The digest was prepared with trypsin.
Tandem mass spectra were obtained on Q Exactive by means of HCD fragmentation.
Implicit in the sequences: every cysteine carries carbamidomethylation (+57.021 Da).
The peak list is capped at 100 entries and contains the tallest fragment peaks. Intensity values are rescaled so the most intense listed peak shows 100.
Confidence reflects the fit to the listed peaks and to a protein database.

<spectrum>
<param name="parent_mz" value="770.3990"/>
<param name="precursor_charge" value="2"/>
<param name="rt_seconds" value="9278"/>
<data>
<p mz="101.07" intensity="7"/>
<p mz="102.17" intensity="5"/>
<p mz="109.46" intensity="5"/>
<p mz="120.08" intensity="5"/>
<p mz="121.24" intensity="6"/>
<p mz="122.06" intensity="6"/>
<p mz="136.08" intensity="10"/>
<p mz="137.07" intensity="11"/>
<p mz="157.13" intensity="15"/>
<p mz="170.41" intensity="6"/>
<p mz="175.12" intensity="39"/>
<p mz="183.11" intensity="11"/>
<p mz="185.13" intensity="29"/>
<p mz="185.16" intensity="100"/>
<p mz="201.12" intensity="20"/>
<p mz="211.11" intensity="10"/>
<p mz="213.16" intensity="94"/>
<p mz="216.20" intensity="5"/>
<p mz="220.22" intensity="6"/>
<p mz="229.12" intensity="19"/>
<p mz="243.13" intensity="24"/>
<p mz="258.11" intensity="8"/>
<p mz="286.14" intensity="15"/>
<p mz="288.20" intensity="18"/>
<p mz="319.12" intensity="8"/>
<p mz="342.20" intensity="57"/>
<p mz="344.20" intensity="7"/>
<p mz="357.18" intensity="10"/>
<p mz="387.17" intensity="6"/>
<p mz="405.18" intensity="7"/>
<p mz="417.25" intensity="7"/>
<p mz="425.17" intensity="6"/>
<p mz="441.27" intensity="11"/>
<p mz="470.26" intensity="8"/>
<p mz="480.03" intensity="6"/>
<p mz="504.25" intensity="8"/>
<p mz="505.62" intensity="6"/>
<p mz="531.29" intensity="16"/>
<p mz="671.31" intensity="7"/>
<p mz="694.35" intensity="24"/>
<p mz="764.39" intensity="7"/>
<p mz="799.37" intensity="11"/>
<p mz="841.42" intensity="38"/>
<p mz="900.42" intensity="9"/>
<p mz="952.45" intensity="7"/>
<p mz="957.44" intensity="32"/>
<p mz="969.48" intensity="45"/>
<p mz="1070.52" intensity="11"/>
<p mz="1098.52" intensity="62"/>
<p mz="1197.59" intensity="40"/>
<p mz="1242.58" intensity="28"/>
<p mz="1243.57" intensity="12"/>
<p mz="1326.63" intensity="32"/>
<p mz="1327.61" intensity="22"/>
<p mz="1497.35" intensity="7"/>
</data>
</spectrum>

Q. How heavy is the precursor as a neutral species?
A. A neutral mass of 1538.783 Da follows from (m/z − 1.00728) × 2.

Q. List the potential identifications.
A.
1. LAIGDLGTQYFADR	90%

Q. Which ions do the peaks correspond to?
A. 175.12 [y1]; 957.44 [y8]; 185.13 [b2]; 1242.58 [y11]; 157.13 [a2]; 1070.52 [y9]; 799.37 [y6]; 136.08 [Imm-Y]; 900.42 [y7]; 470.26 [b5]; 671.31 [y5]; 101.07 [Imm-Q]; 120.08 [Imm-F]
Likely also present: VLEVEQFYNEIR (2+, m/z 769.90): 213.16 [b2]; 288.20 [y2]; 342.20 [b3]; 417.25 [y3]; 441.27 [b4]; 531.29 [y4]; 694.35 [y5]; 841.42 [y6]; 969.48 [y7]; 1098.52 [y8]; 1197.59 [y9]; 1326.63 [y10]